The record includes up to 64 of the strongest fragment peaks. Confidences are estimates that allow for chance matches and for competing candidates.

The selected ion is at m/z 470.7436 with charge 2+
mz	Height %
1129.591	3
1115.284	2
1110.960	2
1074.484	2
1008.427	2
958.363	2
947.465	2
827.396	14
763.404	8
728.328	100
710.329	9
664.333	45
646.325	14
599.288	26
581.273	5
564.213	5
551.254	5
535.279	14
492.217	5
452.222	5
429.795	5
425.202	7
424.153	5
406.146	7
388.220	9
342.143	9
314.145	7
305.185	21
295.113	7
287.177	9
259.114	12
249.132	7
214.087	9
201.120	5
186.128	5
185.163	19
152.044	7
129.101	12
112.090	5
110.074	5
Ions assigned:
* 305.185 = y3 +TGK
* 452.222 = y4 +M[Oxidation]
* 599.288 = y5 +F
* 728.328 = y6 +E
* 827.396 = y7 +V
* 129.101 = y1-H2O
* 287.177 = y3-H2O
* 388.220 = y4-CH4SO
* 581.273 = y5-H2O
* 664.333 = y6-CH4SO
* 710.329 = y6-H2O
* 763.404 = y7-CH4SO
* 185.163 = a2
* 295.113 = int. FM[Oxidation]
* 406.146 = int. EFM[Oxidation]-H2O
* 424.153 = int. EFM[Oxidation]
Candidate: LVEFM[Oxidation]TGK (prob. 0.99)
Mods: oxidation on M5 | Elemental formula: C42H69N9O13S | Theoretical neutral mass: 939.4736 Da | Mass error: -1.0 ppm | Backbone bonds with an ion: 5 of 7 | Residues whose order the peaks leave open: T6-K8

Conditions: The sample under study is from Arabidopsis thaliana. The study examines how the Raf-like kinases Raf36 and Raf22, which act downstream of SnRK2 kinases, shape abscisic acid (ABA) signalling in Arabidopsis. Phosphoproteomes of wild-type and raf22raf36-1 double mutant plants were compared to find proteins phosphorylated downstream of these kinases. Phosphopeptide-enriched protein digests from Arabidopsis plants analysed by LC-MS/MS on a TripleTOF 5600. The protein sample was treated with trypsin for digestion. Source instrument: TripleTOF 5600.